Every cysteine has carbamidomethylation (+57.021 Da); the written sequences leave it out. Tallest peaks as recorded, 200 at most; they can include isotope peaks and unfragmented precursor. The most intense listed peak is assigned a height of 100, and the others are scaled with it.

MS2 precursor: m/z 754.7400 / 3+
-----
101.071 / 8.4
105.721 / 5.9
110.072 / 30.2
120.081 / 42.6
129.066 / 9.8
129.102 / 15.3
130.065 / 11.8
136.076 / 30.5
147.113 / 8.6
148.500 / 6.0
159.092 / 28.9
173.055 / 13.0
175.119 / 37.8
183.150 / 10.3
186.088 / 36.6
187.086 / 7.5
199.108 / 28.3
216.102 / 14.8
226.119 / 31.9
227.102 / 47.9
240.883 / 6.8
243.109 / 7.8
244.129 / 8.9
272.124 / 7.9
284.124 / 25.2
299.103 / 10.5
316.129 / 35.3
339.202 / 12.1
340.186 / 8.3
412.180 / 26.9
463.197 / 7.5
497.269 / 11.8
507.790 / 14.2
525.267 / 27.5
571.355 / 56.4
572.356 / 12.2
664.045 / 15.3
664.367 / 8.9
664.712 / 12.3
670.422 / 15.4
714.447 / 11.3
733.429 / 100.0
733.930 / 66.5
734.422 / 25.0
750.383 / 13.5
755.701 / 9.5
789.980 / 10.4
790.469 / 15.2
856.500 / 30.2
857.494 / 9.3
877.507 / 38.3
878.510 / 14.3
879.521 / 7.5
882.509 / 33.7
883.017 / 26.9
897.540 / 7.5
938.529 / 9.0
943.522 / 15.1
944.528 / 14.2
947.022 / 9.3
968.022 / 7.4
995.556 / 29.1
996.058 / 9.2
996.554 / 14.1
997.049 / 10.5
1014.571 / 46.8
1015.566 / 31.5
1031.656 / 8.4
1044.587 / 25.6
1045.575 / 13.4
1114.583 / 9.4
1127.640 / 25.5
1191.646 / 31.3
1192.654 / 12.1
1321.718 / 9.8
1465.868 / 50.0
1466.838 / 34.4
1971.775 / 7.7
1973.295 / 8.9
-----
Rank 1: DGVPEGQLPQILHYELLAIR selected as M+1 (prob. 90%)
Calculated monoisotopic mass: 2260.2216 Da
Source protein: Protein argonaute-1 (AGO1, Q9UL18)
Location: 667-686
Organism: Homo sapiens
Observed mass: 2261.198 Da (M+1 peak)
Fragment assignments: y(1) = 175.12, y(6) = 714.45, y(7) = 877.51, y(8) = 1014.57, y(8)^2 = 507.79, y(9) = 1127.64, y(12) = 1465.87, y(12)^2 = 733.43, y(13)^2 = 789.98, y(15)^2 = 882.51, y(16)^2 = 947.02, y(17)^2 = 995.56, y(17)^3 = 664.05, b(2) = 173.06, b(3) = 272.12, y(16)-NH3^2 = 938.53, a(3) = 244.13, int(PEG) = 284.12, int(QLP) = 339.20, int(PEGQ) = 412.18, int(PEGQL) = 525.27, imm Q = 101.07, imm H = 110.07, imm Y = 136.08, y(12)^2+i = 733.93, y(7)+i = 878.51, y(7)+2i = 879.52, y(15)^2+i = 883.02, y(17)^2+i = 996.06, y(17)^2+2i = 996.55, y(17)^2+3i = 997.05, y(8)+i = 1015.57

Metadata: The sample originates from Homo sapiens. Experimental condition: material: peripheral blood mononuclear cells; treatment: inflammatory stimulation plus dexamethasone; extract: cytoplasmic proteins. Peptides were generated by digestion with trypsin. Frag. method: HCD.